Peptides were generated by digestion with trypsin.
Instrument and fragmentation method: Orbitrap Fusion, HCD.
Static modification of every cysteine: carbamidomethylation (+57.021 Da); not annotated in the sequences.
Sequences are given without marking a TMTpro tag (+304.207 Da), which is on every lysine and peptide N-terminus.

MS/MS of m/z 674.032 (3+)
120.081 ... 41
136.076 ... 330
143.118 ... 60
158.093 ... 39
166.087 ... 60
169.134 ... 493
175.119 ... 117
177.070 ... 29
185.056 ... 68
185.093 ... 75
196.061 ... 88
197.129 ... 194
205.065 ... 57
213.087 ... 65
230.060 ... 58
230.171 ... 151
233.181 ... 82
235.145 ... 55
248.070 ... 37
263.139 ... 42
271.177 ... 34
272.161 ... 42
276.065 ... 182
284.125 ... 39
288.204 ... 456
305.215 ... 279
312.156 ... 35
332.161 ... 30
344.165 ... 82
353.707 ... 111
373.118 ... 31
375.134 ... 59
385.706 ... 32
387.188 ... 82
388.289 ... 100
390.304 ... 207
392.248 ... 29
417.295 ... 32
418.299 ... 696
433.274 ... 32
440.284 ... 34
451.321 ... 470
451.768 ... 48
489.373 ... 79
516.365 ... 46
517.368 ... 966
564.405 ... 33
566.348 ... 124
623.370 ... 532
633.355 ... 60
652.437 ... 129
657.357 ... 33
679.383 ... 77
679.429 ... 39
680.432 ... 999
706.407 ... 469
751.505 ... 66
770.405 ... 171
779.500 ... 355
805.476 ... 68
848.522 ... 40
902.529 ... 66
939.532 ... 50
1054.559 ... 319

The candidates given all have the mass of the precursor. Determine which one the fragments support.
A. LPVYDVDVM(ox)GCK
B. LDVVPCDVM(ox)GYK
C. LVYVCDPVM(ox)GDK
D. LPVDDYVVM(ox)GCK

C, namely LVYVCDPVM(ox)GDK.

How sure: 0.99
Ions assigned: imm. Y 136.076, internal PV-CO 169.134, internal M(ox)G-CO 177.070, internal DP-CO 185.093, internal PV 197.129, internal M(ox)G 205.065, internal DP 213.087, internal VY-CO 235.145, internal CD-CO 248.070, internal VY 263.139, internal CD 276.065, cleaved tag 305.215, internal DPV 312.156, internal PVM(ox) 344.165, y4-CH4SO++ 353.707, internal CDP 373.118, internal VCD 375.134, y4++ 385.706, a1 390.304, b1 418.299, y1 451.321, a2 489.373, b2 517.368, y2 566.348, y3 623.370, a3 652.437, b3 680.432, y4-CH4SO 706.407, a4 751.505, y4 770.405, b4 779.500, y5-CH4SO 805.476, y6-CH4SO 902.529, b5 939.532, b6 1054.559